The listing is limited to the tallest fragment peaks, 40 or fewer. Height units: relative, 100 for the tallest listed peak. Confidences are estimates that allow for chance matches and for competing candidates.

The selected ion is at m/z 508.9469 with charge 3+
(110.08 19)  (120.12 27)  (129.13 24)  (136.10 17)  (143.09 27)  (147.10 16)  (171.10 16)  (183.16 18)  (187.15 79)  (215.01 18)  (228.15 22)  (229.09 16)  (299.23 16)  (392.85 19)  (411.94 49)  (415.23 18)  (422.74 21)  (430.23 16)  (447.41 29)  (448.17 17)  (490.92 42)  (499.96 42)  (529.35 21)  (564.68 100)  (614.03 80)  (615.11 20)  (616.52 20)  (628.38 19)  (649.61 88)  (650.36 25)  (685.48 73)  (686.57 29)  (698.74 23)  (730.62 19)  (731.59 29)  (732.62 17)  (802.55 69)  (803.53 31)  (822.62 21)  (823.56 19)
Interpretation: GAVAVFSAHGVSPAVR (prob. 99%)
Modifications: none
Theoretical neutral mass: 1523.8209 Da
Bonds covered: 10 of 15
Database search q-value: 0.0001
Protein: 4-hydroxy-3-methylbut-2-enyl diphosphate reductase (TGME49_227420, S8EUV8)
Protein positions: 451-466
Protein's organism: Toxoplasma gondii
Assigned peaks: 110.08 -> imm. H, 120.12 -> imm. F, 129.13 -> b2, 228.15 -> b3, 299.23 -> b4, 411.94 -> y8++, 447.41 -> y9++, 490.92 -> y10++, 529.35 -> y5, 564.68 -> y11++, 614.03 -> y12++, 628.38 -> y6, 649.61 -> y13++, 685.48 -> y7, 686.57 -> y7 M+1

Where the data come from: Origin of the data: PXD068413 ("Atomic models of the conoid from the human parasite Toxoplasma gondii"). The biological material was derived from Toxoplasma gondii. Digested with trypsin. The peptides were measured on Orbitrap Eclipse. MS2 resolution: low (0.5 m/z tolerance).